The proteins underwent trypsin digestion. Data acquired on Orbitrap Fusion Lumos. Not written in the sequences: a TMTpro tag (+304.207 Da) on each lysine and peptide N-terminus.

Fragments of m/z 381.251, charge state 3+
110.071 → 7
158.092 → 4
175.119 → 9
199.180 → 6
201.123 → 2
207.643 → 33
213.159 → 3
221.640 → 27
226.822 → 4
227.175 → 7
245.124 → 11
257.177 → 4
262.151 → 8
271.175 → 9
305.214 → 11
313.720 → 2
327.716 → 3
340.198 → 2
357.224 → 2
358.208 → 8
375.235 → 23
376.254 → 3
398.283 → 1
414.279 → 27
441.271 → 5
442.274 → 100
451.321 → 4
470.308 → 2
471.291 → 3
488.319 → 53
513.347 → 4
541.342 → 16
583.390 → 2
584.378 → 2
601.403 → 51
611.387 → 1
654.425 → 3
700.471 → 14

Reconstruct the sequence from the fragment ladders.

Charge 3+ and m/z 381.251 put the neutral mass of the precursor at 1140.731 Da.

y ladder, read from the C-terminal end, beginning with water plus a proton (19.018):
y1 175.119: +156.101 = R
y2 262.151: +87.032 = S
y3 375.235: +113.084 = L/I
y4 488.319: +113.084 = L/I
y5 601.403: +113.084 = L/I
y6 700.471: +99.068 = V
End of the y ladder to MH+: 441.27 = H with the terminal +304.21

b series | from N-terminus | start H+ (1.007):
b1 442.274: +441.267 = H with the terminal +304.21
b2 541.342: +99.068 = V
b3 654.425: +113.083 = L/I

Spectrum assigned to HVLLLSR (calc. 1140.730 Da). The mass differences alone cannot distinguish L from I.

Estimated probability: 99%
Ion assignments:
H immonium 110.071
y1-NH3 158.092
y1 175.119
LL-CO internal 199.180
LS internal 201.123
VL internal 213.159
b1^2 221.640
LL internal 227.175
y2-NH3 245.124
y2 262.151
b2^2 271.175
cleaved tag 305.214
b3^2 327.716
y3-H2O 357.224
y3-NH3 358.208
y3 375.235
a1 414.279
b1 442.274
y4-H2O 470.308
y4-NH3 471.291
y4 488.319
a2 513.347
b2 541.342
y5-H2O 583.390
y5-NH3 584.378
y5 601.403
b3 654.425
y6 700.471